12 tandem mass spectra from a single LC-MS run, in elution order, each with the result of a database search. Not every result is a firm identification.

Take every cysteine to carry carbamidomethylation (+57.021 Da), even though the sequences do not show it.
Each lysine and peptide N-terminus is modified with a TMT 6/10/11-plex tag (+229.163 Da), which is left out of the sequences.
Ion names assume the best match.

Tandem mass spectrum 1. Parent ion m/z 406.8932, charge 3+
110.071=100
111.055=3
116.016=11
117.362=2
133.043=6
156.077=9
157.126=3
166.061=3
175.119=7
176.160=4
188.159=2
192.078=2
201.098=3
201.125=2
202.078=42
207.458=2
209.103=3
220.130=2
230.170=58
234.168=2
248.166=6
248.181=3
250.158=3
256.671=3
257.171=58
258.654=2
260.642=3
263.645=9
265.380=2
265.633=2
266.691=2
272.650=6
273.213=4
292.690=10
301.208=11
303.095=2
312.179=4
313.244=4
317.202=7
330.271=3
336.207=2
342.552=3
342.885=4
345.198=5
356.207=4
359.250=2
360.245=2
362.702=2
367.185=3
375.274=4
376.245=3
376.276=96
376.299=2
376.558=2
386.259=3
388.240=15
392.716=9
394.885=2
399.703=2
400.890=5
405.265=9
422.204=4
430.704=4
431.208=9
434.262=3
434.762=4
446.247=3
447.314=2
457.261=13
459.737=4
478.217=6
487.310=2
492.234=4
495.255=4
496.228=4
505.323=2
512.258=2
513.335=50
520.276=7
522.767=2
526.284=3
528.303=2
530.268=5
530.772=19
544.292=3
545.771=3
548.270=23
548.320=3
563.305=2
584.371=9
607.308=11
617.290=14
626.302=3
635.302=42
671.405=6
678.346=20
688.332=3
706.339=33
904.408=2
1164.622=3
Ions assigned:
376.276: y1+ +K
513.335: y2+ +H
257.171: y2++
584.371: y3+ +A
292.690: y3++
671.405: y4+ +S
336.207: y4++
459.737: y6++ +SC
301.208: b1+ +A
388.240: b2+ +S
548.270: b3+ +C
635.302: b4+ +S
706.339: b5+ +A
422.204: b6++ +H
359.250: y1-NH3+
617.290: b4-H2O+
688.332: b5-H2O+
273.213: a1+
360.245: a2+
520.276: a3+
607.308: a4+
678.346: a5+
400.890: precursor-H2O+++
209.103: internal AH
110.071: imm. H
133.043: imm. C(cam)
230.170: tag ion
Peptide: ASCSAHK, probability 0.98
Bonds covered: 6 of 6 | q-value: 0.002 | Order taken from the database: none

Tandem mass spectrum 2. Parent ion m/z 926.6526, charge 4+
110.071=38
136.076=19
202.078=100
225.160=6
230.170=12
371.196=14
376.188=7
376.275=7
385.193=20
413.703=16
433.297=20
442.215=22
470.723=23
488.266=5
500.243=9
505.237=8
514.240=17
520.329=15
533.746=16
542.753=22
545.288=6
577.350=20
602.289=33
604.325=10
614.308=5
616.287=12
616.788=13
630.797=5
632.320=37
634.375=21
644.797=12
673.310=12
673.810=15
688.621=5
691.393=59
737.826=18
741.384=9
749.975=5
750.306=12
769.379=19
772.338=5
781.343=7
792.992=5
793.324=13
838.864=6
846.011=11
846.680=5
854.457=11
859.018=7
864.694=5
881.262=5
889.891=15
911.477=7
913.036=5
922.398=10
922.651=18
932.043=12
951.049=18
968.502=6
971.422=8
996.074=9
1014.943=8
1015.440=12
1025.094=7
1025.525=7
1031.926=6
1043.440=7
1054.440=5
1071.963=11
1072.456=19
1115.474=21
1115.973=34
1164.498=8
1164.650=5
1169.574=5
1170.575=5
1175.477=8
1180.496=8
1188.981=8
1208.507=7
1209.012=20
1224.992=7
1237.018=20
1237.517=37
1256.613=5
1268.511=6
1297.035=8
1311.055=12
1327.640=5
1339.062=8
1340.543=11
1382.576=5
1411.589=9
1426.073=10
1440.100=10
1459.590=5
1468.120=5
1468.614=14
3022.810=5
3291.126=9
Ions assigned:
376.275: y1+ +K
433.297: y2+ +G
520.329: y3+ +S
577.350: y4+ +G
634.375: y5+ +G
691.393: y6+ +G
854.457: y7+ +Y
911.477: y8+ +G
968.502: y9+ +G
1025.525: y10+ +G
1169.574: y12+ +GS
1256.613: y13+ +S
1327.640: y14+ +A
889.891: y19++
971.422: y20++ +Y
1014.943: y21++ +S
1043.440: y22++ +G
1071.963: y23++ +G
1115.474: y24++ +S
1208.507: y26++ +GE
1237.018: y27++ +G
1339.062: y29++ +GF
1382.576: y30++ +S
1468.120: y33++ +GGG
488.266: b4+
545.288: b5+ +G
632.320: b6+ +S
769.379: b7+ +H
385.193: b7++
413.703: b8++ +G
442.215: b9++ +G
470.723: b10++ +G
514.240: b11++ +S
542.753: b12++ +G
616.287: b13++ +F
644.797: b14++ +G
673.310: b15++ +G
737.826: b16++ +E
781.343: b17++ +S
1188.981: b26++
1459.590: y33-NH3++
614.308: b6-H2O+
376.188: b7-H2O++
505.237: b11-H2O++
533.746: b12-H2O++
772.338: b17-H2O++
604.325: a6+
741.384: a7+
922.398: precursor-NH3++++
110.071: imm. H
136.076: imm. Y
230.170: tag ion
616.788: b13++ M+1
673.810: b15++ M+1
922.651: precursor-NH3++++ M+1
1015.440: y21++ M+1
1072.456: y23++ M+1
1115.973: y24++ M+1
1170.575: y12+ M+1
1237.517: y27++ M+1
1468.614: y33++ M+1
Peptide: GGSGGSHGGGSGFGGESGGSYGGGEEASGSGGGYGGGSGK, carrying a sodium ion in place of a proton (+21.982 Da) at an undetermined site, probability 0.90
From protein: Keratin, type I cytoskeletal 9 (KRT9, P35527)

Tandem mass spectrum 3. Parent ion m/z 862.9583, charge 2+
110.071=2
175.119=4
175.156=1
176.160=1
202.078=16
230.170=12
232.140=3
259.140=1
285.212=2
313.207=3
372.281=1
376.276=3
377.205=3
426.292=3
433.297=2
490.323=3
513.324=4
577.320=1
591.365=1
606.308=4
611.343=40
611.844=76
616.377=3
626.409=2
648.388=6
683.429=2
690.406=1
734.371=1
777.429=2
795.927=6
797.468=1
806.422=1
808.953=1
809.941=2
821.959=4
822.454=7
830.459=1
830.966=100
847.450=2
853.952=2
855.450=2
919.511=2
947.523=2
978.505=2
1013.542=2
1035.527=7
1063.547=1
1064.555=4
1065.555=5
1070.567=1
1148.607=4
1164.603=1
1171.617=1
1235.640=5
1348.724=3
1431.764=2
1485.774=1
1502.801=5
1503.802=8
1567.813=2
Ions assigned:
376.276: y1+ +K
433.297: y2+ +G
490.323: y3+ +G
591.365: y4+ +T
648.388: y5+ +G
777.429: y6+ +E
978.505: y8+ +NS
1035.527: y9+ +G
1148.607: y10+ +L
1235.640: y11+ +S
1348.724: y12+ +L
377.205: b1+ +M(ox)
577.320: b3+ +LS
690.406: b4+ +L
426.292: b2-CH4SO+
513.324: b3-CH4SO+
626.409: b4-CH4SO+
683.429: b5-CH4SO+
797.468: b6-CH4SO+
1013.542: b8-CH4SO+
1070.567: b9-CH4SO+
1171.617: b10-CH4SO+
830.966: precursor-CH4SO++
853.952: precursor-H2O++
230.170: tag ion
Peptide: M(ox)LSLGNSEGTGGK, probability 0.90
Bonds covered: 11 of 12 | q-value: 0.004 | Order taken from the database: N6-S7

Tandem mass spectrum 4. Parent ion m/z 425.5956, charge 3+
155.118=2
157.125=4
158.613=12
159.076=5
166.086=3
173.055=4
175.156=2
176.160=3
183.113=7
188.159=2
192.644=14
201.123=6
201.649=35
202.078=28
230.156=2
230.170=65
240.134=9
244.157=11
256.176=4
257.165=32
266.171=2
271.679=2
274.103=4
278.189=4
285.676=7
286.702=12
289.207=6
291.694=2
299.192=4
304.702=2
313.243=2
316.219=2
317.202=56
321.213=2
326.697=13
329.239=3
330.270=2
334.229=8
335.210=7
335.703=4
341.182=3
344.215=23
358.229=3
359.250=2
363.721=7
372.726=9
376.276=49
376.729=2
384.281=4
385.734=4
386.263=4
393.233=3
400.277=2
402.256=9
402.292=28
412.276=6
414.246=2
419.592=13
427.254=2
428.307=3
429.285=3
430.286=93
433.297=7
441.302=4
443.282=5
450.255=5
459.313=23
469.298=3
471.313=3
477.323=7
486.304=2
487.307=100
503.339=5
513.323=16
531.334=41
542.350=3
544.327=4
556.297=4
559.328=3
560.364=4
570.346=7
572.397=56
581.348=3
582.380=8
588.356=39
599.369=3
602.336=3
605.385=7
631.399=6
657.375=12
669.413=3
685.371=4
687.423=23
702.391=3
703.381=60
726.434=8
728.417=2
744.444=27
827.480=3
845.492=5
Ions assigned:
376.276: y1+ +K
459.313: y2+ +T(-h2o)
572.397: y3+ +I
286.702: y3++
687.423: y4+ +D
344.215: y4++
744.444: y5+ +G
372.726: y5++
845.492: y6+ +T
317.202: b1+ +S
430.286: b2+ +I
531.334: b3+ +T
588.356: b4+ +G
703.381: b5+ +D
359.250: y1-NH3+
441.302: y2-H2O+
278.189: y3-NH3++
669.413: y4-H2O+
335.210: y4-H2O++
335.703: y4-NH3++
726.434: y5-H2O+
363.721: y5-H2O++
827.480: y6-H2O+
414.246: y6-H2O++
412.276: b2-H2O+
513.323: b3-H2O+
570.346: b4-H2O+
685.371: b5-H2O+
289.207: a1+
402.292: a2+
503.339: a3+
560.364: a4+
419.592: precursor-H2O+++
159.076: internal TG
173.055: internal GD
274.103: internal TGD
230.170: tag ion
Peptide: SITGDIT(-h2o)K, probability 0.90
Bonds covered: 7 of 7 | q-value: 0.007 | From protein: Large ribosomal subunit protein uL15 (rplO, A0A1Z3W7E7) | Order taken from the database: none

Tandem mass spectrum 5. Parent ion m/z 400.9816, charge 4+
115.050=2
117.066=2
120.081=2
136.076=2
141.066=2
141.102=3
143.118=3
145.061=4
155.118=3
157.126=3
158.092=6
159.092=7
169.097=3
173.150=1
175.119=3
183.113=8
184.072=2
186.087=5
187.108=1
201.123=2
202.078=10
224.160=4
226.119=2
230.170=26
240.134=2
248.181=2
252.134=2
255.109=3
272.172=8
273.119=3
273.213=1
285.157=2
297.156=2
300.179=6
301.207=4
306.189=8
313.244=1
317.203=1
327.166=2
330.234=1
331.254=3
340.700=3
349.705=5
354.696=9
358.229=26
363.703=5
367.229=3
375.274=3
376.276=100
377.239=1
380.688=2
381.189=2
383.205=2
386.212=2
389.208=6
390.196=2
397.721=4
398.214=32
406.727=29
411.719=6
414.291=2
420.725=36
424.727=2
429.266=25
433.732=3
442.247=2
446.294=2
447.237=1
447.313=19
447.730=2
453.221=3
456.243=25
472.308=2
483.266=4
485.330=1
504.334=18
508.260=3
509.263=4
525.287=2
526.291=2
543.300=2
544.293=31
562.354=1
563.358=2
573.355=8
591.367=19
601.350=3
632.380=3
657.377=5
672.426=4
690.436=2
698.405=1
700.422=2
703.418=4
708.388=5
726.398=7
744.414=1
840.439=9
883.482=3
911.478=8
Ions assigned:
376.276: y1+ +K
447.313: y2+ +A
224.160: y2++
504.334: y3+ +G
591.367: y4+ +S
690.436: y5+ +V
301.207: b1+ +A
358.229: b2+ +G
429.266: b3+ +A
544.293: b4+ +D
657.377: b5+ +L
726.398: b6+ +S(-h2o)
840.439: b7+ +N
911.478: b8+ +A
573.355: y4-H2O+
672.426: y5-H2O+
708.388: b6-H2O+
273.213: a1+
330.234: a2+
698.405: a6+
883.482: a8+
117.066: internal SG-CO
145.061: internal SG
155.118: internal LS(-h2o)-CO
158.092: internal NA-CO
169.097: internal VS-H2O
183.113: internal LS(-h2o)
184.072: internal S(-h2o)N
186.087: internal NA
187.108: internal VS
255.109: internal S(-h2o)NA
285.157: internal NAV
297.156: internal LS(-h2o)N
230.170: tag ion
Peptide: AGADLS(-h2o)NAVSGAK, probability 0.90
Bonds covered: 12 of 12 | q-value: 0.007 | Order taken from the database: none

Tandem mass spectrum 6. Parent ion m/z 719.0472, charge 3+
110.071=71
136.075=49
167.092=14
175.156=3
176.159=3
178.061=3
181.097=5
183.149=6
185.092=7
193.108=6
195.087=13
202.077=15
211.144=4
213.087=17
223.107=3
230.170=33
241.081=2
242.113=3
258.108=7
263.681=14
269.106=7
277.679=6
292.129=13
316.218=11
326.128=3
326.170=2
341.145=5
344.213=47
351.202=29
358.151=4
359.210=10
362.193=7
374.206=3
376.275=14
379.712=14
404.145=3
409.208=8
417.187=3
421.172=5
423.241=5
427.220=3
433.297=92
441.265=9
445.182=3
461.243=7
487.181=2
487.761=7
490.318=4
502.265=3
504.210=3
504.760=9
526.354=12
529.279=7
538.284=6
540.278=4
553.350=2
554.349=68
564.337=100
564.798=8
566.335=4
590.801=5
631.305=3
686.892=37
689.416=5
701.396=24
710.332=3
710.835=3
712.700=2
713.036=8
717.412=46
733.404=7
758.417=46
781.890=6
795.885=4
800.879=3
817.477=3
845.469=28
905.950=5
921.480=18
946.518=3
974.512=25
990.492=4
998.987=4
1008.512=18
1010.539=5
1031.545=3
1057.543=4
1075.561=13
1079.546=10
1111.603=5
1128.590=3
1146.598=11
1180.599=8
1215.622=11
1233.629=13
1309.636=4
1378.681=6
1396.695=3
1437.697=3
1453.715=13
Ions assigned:
376.275: y1+ +K
433.297: y2+ +G
564.337: y3+ +M
701.396: y4+ +H
351.202: y4++
758.417: y5+ +G
379.712: y5++
921.480: y6+ +Y
461.243: y6++
1008.512: y7+ +S
504.760: y7++
1079.546: y8+ +A
540.278: y8++
1180.599: y9+ +T
590.801: y9++
1309.636: y10+ +E
1437.697: y11+ +Q
800.879: y12++ +Y
905.950: y14++ +PI
344.213: b1+ +N
441.265: b2+ +P
554.349: b3+ +I
717.412: b4+ +Y
845.469: b5+ +Q
974.512: b6+ +E
1075.561: b7+ +T
1146.598: b8+ +A
1233.629: b9+ +S
1396.695: b10+ +Y
1453.715: b11+ +G
795.885: b12++ +H
990.492: y7-H2O+
710.835: y11-NH3++
1057.543: b7-H2O+
1128.590: b8-H2O+
1215.622: b9-H2O+
1378.681: b10-H2O+
316.218: a1+
526.354: a3+
689.416: a4+
817.477: a5+
946.518: a6+
712.700: precursor-H2O+++
713.036: precursor-NH3+++
167.092: internal GH-CO
183.149: internal PI-CO
195.087: internal GH
211.144: internal PI
258.108: internal QE
269.106: internal HM
292.129: internal YQ
326.128: internal GHM
358.151: internal YGH
374.206: internal PIY
421.172: internal YQE
445.182: internal SYGH
502.265: internal PIYQ
631.305: internal PIYQE
110.071: imm. H
136.075: imm. Y
230.170: tag ion
Peptide: NPIYQETASYGHMGK as its M+1 isotope, probability 0.90
Bonds covered: 14 of 14 | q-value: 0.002 | Order taken from the database: none

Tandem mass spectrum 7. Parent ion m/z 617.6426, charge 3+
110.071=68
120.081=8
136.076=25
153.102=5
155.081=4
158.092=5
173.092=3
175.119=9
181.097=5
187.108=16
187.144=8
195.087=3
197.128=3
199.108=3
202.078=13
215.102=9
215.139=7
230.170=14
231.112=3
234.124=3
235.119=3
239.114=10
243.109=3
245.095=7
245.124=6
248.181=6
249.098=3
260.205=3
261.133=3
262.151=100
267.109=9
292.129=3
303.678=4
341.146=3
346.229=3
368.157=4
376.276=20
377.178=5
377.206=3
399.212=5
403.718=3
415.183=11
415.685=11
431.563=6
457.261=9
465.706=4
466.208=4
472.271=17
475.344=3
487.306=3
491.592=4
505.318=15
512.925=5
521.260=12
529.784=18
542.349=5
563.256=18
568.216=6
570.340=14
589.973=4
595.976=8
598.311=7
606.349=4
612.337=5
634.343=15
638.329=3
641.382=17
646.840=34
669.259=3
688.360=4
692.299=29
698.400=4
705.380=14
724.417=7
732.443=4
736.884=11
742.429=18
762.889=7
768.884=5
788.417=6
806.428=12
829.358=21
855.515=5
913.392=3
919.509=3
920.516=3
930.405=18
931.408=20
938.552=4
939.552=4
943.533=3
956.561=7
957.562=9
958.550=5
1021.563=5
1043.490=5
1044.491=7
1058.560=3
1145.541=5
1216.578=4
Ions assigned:
175.119: y1+ +R
262.151: y2+ +S
377.178: y3+ +D
563.256: y4+ +W
692.299: y5+ +E
829.358: y6+ +H
415.183: y6++
930.405: y7+ +T
465.706: y7++
1043.490: y8+ +L
377.206: b1+ +M(ox)
521.260: b3+ +SG
634.343: b4+ +I
705.380: b5+ +A
806.428: b6+ +T
919.509: b7+ +L
158.092: y1-NH3+
245.124: y2-NH3+
457.261: b3-CH4SO+
570.340: b4-CH4SO+
641.382: b5-CH4SO+
742.429: b6-CH4SO+
788.417: b6-H2O+
855.515: b7-CH4SO+
956.561: b8-CH4SO+
606.349: a4+
155.081: internal AT-H2O
173.092: internal AT
187.144: internal TL-CO
197.128: internal TL-H2O
215.139: internal TL
239.114: internal TH
249.098: internal HE-H2O
267.109: internal HE
368.157: internal THE
568.216: internal HEWD
110.071: imm. H
230.170: tag ion
415.685: y6++ M+1
466.208: y7++ M+1
920.516: b7+ M+1
931.408: y7+ M+1
957.562: b8-CH4SO+ M+1
1044.491: y8+ M+1
Peptide: M(ox)SGIATLTHEWDSR as its M+2 isotope, probability 0.99
Bonds covered: 12 of 13 | Order taken from the database: S2-G3

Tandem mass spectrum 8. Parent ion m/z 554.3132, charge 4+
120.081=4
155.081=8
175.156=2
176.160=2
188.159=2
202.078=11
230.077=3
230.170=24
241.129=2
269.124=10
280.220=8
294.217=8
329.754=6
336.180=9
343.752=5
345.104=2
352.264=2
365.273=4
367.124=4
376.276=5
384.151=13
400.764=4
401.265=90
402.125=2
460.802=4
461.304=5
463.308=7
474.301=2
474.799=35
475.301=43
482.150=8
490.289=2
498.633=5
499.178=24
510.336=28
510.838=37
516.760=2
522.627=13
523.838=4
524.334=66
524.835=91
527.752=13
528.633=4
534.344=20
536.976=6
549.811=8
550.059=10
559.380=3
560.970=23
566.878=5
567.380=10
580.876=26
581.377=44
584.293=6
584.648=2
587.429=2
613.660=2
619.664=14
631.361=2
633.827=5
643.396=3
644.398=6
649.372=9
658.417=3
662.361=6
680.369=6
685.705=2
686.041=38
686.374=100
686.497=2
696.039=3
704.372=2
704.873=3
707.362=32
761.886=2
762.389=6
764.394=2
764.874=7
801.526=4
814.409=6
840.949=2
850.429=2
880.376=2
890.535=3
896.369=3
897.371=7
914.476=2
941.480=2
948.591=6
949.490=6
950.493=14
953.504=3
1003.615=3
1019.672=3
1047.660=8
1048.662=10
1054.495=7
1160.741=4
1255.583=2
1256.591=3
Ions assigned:
376.276: y1+ +K
463.308: y2+ +S
534.344: y3+ +A
336.180: y4++ +D(na)
1054.495: y8+
527.752: y8++
584.293: y9++ +I
633.827: y10++ +V
707.362: y11++ +F
764.874: y12++ +D
814.409: y13++ +V
587.429: b1+ +K
294.217: b1++
686.497: b2+ +V
343.752: b2++
801.526: b3+ +D
401.265: b3++
948.591: b4+ +F
474.799: b4++
1047.660: b5+ +V
524.334: b5++
1160.741: b6+ +I
580.876: b6++
840.949: b11++
549.811: precursor-H2O++++
550.059: precursor-NH3++++
269.124: internal PGN
384.151: internal PGND
120.081: imm. F
230.170: tag ion
1048.662: b5+ M+1
Peptide: KVDFVIPGNDDASK with a sodium ion in place of a proton (+21.982 Da) (unlocalised), probability 0.90

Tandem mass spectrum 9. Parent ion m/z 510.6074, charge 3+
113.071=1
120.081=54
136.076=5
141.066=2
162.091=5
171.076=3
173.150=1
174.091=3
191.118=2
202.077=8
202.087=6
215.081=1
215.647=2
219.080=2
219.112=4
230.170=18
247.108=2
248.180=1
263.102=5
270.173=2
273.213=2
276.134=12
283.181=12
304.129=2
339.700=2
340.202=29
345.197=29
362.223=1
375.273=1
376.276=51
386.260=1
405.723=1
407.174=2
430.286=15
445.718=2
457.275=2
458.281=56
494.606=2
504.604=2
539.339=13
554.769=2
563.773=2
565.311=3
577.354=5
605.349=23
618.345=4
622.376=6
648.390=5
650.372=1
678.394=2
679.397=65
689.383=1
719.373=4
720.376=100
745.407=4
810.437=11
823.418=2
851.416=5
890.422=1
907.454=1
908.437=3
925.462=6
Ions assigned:
376.276: y1+ +K
539.339: y2+ +Y
270.173: y2++
622.376: y3+ +T(-h2o)
679.397: y4+ +G
340.202: y4++
810.437: y5+ +M
405.723: y5++
925.462: y6+ +D
345.197: b1+ +D
458.281: b2+ +I
605.349: b3+ +F
720.376: b4+ +D
851.416: b5+ +M
908.437: b6+ +G
907.454: y6-H2O+
890.422: b6-H2O+
430.286: a2+
577.354: a3+
823.418: a5+
504.604: precursor-H2O+++
113.071: internal GT(-h2o)-CO
141.066: internal GT(-h2o)
219.112: internal T(-h2o)Y-CO
247.108: internal T(-h2o)Y
263.102: internal FD
304.129: internal GT(-h2o)Y
120.081: imm. F
136.076: imm. Y
230.170: tag ion
Peptide: DIFDMGT(-h2o)YK, probability 0.90
Bonds covered: 8 of 8 | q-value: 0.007 | From protein: Damage-inducible protein DinB (EU348_10915, A0A411DMR8) | Order taken from the database: none

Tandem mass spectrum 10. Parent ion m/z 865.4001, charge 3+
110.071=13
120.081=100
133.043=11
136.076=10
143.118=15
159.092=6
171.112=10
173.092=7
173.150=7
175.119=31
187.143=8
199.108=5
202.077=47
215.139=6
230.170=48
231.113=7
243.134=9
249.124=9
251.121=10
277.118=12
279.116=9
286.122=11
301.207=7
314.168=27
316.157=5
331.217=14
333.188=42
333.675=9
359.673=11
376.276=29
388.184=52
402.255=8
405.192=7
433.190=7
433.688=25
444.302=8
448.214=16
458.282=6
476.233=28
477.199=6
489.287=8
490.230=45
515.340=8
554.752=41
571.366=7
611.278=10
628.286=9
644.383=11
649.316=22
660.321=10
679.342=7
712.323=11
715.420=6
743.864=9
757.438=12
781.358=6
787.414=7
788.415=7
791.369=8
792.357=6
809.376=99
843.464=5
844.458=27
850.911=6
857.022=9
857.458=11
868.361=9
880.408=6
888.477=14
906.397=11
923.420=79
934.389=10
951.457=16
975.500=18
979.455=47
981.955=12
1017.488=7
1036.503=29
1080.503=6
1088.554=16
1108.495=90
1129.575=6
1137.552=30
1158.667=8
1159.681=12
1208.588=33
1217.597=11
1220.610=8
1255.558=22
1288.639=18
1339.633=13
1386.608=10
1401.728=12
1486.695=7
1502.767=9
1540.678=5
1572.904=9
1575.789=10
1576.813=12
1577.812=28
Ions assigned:
175.119: y1+ +R
333.188: y3+ +AS
448.214: y4+ +D
611.278: y5+ +Y
712.323: y6+ +T
809.376: y7+ +P
405.192: y7++
923.420: y8+ +N
1036.503: y9+ +L
1137.552: y10+ +T
1208.588: y11+ +A
1339.633: y12+ +M
1486.695: y13+ +F
301.207: b1+ +A
402.255: b2+ +T
489.287: b3+ +S
649.316: b4+ +C
979.455: b7+ +CGI
1108.495: b8+ +E
1255.558: b9+ +F
1386.608: b10+ +M
316.157: y3-NH3+
791.369: y7-H2O+
792.357: y7-NH3+
906.397: y8-NH3+
1540.678: b12-H2O+
951.457: a7+
1080.503: a8+
143.118: internal GI-CO
171.112: internal GI
173.092: internal AT
187.143: internal TL-CO
199.108: internal PT
215.139: internal TL
243.134: internal IE
249.124: internal EF-CO
251.121: internal FM-CO
277.118: internal EF
279.116: internal FM
477.199: internal PTYD
120.081: imm. F
133.043: imm. C(cam)
136.076: imm. Y
230.170: tag ion
Peptide: ATSCCGIEFMATLNPTYDASR, probability 0.99
Bonds covered: 17 of 20 | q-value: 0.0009 | Order taken from the database: C5-I7, A19-S20

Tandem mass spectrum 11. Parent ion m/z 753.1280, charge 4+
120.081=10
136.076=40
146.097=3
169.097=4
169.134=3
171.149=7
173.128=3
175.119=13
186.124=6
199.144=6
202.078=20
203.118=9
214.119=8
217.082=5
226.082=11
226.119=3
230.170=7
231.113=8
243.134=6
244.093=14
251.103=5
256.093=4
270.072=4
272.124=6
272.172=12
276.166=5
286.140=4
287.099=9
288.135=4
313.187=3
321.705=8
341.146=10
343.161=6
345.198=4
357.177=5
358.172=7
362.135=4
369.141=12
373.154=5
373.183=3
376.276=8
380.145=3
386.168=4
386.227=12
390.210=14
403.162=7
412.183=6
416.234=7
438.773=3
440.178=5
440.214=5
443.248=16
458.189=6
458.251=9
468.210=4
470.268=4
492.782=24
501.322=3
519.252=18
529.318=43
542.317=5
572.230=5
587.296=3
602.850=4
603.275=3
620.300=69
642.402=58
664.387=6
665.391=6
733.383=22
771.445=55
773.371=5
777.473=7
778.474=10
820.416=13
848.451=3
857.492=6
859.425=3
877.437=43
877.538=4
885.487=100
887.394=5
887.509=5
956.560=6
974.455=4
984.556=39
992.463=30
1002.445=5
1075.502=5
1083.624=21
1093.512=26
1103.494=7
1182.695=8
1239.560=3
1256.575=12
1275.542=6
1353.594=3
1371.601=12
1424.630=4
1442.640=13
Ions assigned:
175.119: y1+ +R
276.166: y2+ +T
390.210: y3+ +N
519.252: y4+ +E
620.300: y5+ +T
733.383: y6+ +I
820.416: y7+ +S
877.437: y8+ +G
992.463: y9+ +D
1093.512: y10+ +T
1256.575: y11+ +Y
1371.601: y12+ +D
1442.640: y13+ +A
345.198: b1+ +D
416.234: b2+ +A
529.318: b3+ +L
642.402: b4+ +L
771.445: b5+ +E
885.487: b6+ +N
984.556: b7+ +V
1083.624: b8+ +V
1182.695: b9+ +V
373.183: y3-NH3+
603.275: y5-NH3+
859.425: y8-H2O+
974.455: y9-H2O+
1075.502: y10-H2O+
1239.560: y11-NH3+
1353.594: y12-H2O+
1424.630: y13-H2O+
501.322: a3+
857.492: a6+
956.560: a7+
171.149: internal VV-CO
186.124: internal NV-CO
199.144: internal VV
214.119: internal NV
217.082: internal TD
226.082: internal EN-H2O
243.134: internal LE
244.093: internal EN
272.124: internal N(deam)GV
286.140: internal VAD
287.099: internal NN(deam)G
313.187: internal NVV
343.161: internal ENV
357.177: internal LEN
362.135: internal DYT-H2O
380.145: internal DYT
386.168: internal VNN(deam)G
136.076: imm. Y
230.170: tag ion
Peptide: DALLENVVVNN(deam)GVADYTDGSITENTR, probability 0.75; else DALLENVVVN(deam)NGVADYTDGSITENTR, probability 0.10
From protein: Phosphoenolpyruvate carboxykinase (ATP) (pckA, A0A411DR61)

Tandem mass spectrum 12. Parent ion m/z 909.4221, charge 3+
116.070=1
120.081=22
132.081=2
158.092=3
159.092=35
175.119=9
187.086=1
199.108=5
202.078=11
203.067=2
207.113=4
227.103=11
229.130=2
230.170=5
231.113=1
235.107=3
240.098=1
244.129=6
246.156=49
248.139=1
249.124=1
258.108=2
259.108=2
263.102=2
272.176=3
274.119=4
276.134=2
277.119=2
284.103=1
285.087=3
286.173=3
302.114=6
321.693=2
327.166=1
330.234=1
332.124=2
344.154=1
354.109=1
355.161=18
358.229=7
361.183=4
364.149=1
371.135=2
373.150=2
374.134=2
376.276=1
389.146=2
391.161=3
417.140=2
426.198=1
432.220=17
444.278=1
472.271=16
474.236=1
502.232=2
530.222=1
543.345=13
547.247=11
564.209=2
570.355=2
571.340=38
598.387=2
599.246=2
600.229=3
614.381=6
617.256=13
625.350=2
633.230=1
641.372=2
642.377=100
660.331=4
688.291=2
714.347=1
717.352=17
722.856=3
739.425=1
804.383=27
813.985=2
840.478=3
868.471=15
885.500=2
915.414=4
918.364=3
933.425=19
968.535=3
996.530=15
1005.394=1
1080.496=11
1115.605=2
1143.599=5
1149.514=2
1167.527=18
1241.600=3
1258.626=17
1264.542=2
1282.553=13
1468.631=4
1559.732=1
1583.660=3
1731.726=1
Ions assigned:
175.119: y1+ +R
246.156: y2+ +A
361.183: y3+ +D
432.220: y4+ +A
547.247: y5+ +D
660.331: y6+ +L
717.352: y7+ +G
804.383: y8+ +S
933.425: y9+ +E
1080.496: y10+ +F
1167.527: y11+ +S
1282.553: y12+ +D
1468.631: y13+ +W
1583.660: y14+ +D
358.229: b1+ +Q
472.271: b2+ +N
571.340: b3+ +V
642.377: b4+ +A
739.425: b5+ +P
868.471: b6+ +E
996.530: b7+ +Q
1143.599: b8+ +F
1258.626: b9+ +D
1559.732: b11+ +WD
158.092: y1-NH3+
229.130: y2-NH3+
344.154: y3-NH3+
530.222: y5-NH3+
915.414: y9-H2O+
1149.514: y11-H2O+
1264.542: y12-H2O+
625.350: b4-NH3+
1241.600: b9-NH3+
330.234: a1+
444.278: a2+
543.345: a3+
614.381: a4+
840.478: a6+
968.535: a7+
1115.605: a8+
199.108: internal PE-CO
203.067: internal DS
207.113: internal SF-CO
227.103: internal PE
235.107: internal SF
240.098: internal EQ-H2O
248.139: internal QF-CO
249.124: internal FE-CO
258.108: internal EQ
259.108: internal FE-H2O
263.102: internal FD
274.119: internal DW-CO
276.134: internal QF
277.119: internal FE
302.114: internal DW
355.161: internal PEQ
364.149: internal SFE
371.135: internal WDS-H2O
389.146: internal WDS
391.161: internal QFD
417.140: internal DWD
426.198: internal APEQ
502.232: internal PEQF
564.209: internal FDWD
617.256: internal PEQFD
120.081: imm. F
159.092: imm. W
230.170: tag ion
Peptide: QNVAPEQFDWDSFESGLDADAR, probability 0.99
Bonds covered: 21 of 21 | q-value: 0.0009 | Order taken from the database: none

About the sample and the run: The biological source of the sample is Chryseobacterium sp. P567. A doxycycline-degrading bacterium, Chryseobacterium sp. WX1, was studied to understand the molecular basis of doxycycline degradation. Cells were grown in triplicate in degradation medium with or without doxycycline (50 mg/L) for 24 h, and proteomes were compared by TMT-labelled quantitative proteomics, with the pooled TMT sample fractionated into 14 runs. Sample conditions: strain: WX1; material: cells; time: 24 h; medium: doxycycline degradation medium. Proteins were cut into peptides with trypsin. Instrument and fragmentation method: Orbitrap Exploris 480, HCD.